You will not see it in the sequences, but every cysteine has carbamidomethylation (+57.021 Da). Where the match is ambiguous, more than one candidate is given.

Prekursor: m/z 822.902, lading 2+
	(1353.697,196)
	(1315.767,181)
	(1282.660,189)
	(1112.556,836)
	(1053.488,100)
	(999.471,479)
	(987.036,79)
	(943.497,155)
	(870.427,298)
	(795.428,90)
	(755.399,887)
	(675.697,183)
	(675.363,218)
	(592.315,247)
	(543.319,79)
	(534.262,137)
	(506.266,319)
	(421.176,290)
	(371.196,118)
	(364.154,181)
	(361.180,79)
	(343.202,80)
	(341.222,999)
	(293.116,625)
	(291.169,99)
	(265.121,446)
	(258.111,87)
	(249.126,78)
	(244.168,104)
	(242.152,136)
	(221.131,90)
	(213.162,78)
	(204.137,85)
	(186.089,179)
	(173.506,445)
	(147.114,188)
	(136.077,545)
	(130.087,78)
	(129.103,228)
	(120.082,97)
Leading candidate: FTAGQTHFYPGFSGK 90%
Modified residues: none | Monoisotopic mass: 1643.7732 Da | Matched intensity: 18% | Bonds covered: 5 of 14 | From protein: Protein transport protein SEC24 (SEC24, P40482) | Protein positions: 518-532 | Organism: Saccharomyces cerevisiae | Measured neutral mass: 1643.789 Da | Order taken from the database: F1-T2, A3-Y9, P10-F12
Ion assignments:
Imm-F 120.082
y1-18 129.103
y1-17 130.087
Imm-Y 136.077
y1 147.114
y2 204.137
a2 221.131
b2 249.126
y3 291.169
y6 592.315
b9 1053.488

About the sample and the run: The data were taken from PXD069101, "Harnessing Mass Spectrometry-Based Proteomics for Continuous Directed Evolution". This one is from Saccharomyces cerevisiae. Experimental condition: method: nano C18 LC, Orbitrap Fusion DDA, label-free. Peptides were produced with trypsin as the protease. MS/MS fragmentation: HCD.